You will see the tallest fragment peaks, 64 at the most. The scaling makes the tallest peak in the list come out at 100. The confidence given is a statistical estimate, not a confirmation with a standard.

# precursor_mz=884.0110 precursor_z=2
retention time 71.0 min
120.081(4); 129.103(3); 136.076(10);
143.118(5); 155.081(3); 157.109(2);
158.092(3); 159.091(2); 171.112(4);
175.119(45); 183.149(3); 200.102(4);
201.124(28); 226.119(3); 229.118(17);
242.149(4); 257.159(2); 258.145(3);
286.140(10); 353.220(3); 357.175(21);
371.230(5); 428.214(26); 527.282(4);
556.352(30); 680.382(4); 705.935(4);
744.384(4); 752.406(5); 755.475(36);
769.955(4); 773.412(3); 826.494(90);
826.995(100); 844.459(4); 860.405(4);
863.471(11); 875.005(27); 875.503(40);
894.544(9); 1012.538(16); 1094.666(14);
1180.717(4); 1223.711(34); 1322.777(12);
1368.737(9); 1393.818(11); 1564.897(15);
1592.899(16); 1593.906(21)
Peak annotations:
175.119 → y1 +R
755.475 → y7
556.352 → y10++ +SLR
769.955 → y14++
826.494 → y15++ +L
229.118 → b2 +DL
357.175 → b3 +Q
428.214 → b4 +A
527.282 → b5 +V
1012.538 → b9
1592.899 → b15
157.109 → y1-H2O
158.092 → y1-NH3
257.159 → y2-NH3
894.544 → y8-NH3
1094.666 → y10-NH3
1223.711 → y11-NH3
1322.777 → y12-NH3
1393.818 → y13-NH3
201.124 → a2
1564.897 → a15
875.005 → precursor-H2O++
875.503 → precursor-NH3++
143.118 → int(AV-CO)
171.112 → int(AV)
200.102 → int(QA)
242.149 → int(LQ)
258.145 → int(SAV)
371.230 → int(LSAV)
826.995 → y15++ M+1
1593.906 → b15 M+1
Best candidate: DLQAVESLRPILSAVR, probability 0.99
Modified residues: none; Elemental formula: C77H135N23O24; Precursor mass error: +1.4 ppm; Matched intensity: 87%; Protein match: Dihydroorotate dehydrogenase (quinone) (pyrD, P9WHL1); Protein positions: 187-202; Observed mass: 1766.007 Da

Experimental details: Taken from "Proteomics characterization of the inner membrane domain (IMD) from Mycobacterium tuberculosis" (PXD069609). Source organism: Mycobacterium tuberculosis TBR27. Experimental condition: material: inner membrane domain fraction; medium: Middlebrook 7H9 with OADC. enzyme=trypsin. Which instrument? Q Exactive.